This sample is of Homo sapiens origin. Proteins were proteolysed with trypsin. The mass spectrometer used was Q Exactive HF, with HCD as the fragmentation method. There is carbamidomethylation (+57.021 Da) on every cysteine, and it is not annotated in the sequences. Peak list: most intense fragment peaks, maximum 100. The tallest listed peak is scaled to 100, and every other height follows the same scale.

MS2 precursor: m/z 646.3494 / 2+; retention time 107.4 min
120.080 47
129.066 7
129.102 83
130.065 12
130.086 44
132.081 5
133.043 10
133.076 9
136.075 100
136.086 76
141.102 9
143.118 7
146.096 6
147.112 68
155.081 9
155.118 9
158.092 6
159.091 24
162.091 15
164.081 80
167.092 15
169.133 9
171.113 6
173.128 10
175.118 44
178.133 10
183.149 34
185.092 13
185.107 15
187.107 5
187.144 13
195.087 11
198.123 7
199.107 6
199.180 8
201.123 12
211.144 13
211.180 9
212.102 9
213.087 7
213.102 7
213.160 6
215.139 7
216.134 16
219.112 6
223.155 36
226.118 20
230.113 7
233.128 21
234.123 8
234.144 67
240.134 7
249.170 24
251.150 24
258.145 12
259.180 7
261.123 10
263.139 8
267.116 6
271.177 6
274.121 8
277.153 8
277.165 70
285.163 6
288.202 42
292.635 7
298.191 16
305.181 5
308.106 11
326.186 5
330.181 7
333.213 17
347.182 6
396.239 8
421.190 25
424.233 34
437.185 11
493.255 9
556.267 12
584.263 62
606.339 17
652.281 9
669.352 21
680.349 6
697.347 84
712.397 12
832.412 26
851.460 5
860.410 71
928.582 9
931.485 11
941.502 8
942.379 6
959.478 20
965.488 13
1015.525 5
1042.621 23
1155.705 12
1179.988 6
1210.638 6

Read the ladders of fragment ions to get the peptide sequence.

Neutral precursor mass: 1290.684 Da, from m/z 646.3494 at charge 2+.

From a start of water plus a proton (19.018), the y ions read from the C-terminal end:
y1 147.112: +128.094 = K
y2 234.144: +87.032 = S
y3 333.213: +99.069 = V
y ion 1015.525: +682.312 = an unassigned stretch
Spacing between the final y ion and MH+: 276.17 = possibly L/I + Y

From a start of one proton (1.007), the b ions read from the N-terminal end:
b1 164.081: +163.074 = tentatively Y
b2 277.165: +113.084 = L/I
b3 424.233: +147.068 = F
b4 584.263: +160.030 = C(+57.02)
b5 697.347: +113.084 = L/I
b6 860.410: +163.063 = Y
b7 959.478: +99.068 = V
Step from the last b ion to MH+ less water: 314.20 = an unassigned stretch

From these steps alone: {163.074}LFCLYVVSK. Read L as L or I.

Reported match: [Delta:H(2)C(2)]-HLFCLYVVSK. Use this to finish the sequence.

- [Delta:H(2)C(2)]-H: calculated 163.075, observed 163.074
Peptide mass: 1290.679 Da (calculated).

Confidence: strong, 85%
Marked peaks: immonium Y at 136.08, b5 at 697.35, y1-H2O at 129.10, b1 at 164.08, a1 at 136.09, b6 at 860.41, b2 at 277.17, y1 at 147.11, y2 at 234.14, b4 at 584.26, immonium F at 120.08, y1-NH3 at 130.09, b3 at 424.23, a6 at 832.41, int LFC at 421.19, a2 at 249.17, a5 at 669.35, b7 at 959.48, y3 at 333.21, y2-H2O at 216.13, a4 at 556.27, a7 at 931.49, int FC at 308.11, int CLY at 437.19, immonium C(cam) at 133.04, a3 at 396.24, int CL at 274.12, int LY at 277.15, int YV at 263.14, int VS at 187.11, y8 at 1015.53